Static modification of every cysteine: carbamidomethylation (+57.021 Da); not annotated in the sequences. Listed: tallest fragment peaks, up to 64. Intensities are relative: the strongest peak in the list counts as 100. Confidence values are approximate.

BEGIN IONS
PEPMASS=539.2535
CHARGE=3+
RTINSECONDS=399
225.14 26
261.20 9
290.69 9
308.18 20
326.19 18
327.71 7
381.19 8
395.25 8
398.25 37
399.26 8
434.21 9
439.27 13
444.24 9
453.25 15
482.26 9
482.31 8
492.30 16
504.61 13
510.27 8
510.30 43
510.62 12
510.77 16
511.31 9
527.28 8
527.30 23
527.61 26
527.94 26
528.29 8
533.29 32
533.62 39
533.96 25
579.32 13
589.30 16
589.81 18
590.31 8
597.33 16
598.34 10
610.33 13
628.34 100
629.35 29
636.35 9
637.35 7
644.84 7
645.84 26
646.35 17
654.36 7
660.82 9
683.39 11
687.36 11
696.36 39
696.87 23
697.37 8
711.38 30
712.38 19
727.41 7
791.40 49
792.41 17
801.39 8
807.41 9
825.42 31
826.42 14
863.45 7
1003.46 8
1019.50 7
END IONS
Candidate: SHTIASGGNYTEHNK
P(correct): 99%
Mods: none; Chemical formula: C67H102N22O25; Calculated mass: 1614.7386 Da; Matched intensity: 62%; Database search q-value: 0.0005; Termini: one end was not made by the enzyme; Order taken from the database: S1-H2, A5-S6, N14-K15
What each peak is: 225.14 b2; 261.20 y2; 308.18 b3-H2O; 326.19 b3; 327.71 b7(2+); 381.19 y3-NH3; 398.25 y3; 399.26 y3 M+1; 439.27 b4; 453.25 y7(2+); 492.30 b5-H2O; 510.30 b5 or y9(2+); 527.30 y4; 533.62 p-H2O(3+); 579.32 b6-H2O; 589.30 y11(2+); 597.33 b6; 628.34 y5; 629.35 y5 M+1; 636.35 b7-H2O; 645.84 y12(2+); 654.36 b7; 696.36 y13(2+); 711.38 b8; 791.40 y6; 792.41 y6 M+1; 807.41 b9-H2O; 825.42 b9; 826.42 b9 M+1; 1019.50 y9

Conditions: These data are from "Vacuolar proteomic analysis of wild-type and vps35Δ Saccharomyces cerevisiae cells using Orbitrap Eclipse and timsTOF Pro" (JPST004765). The sample comes from Saccharomyces cerevisiae. Sample details: strain: BY4741; material: isolated vacuoles; genotype: vps35 deletion; time: stationary phase. Protease used: trypsin. Fragment masses are of low resolution, good to about 0.5 m/z.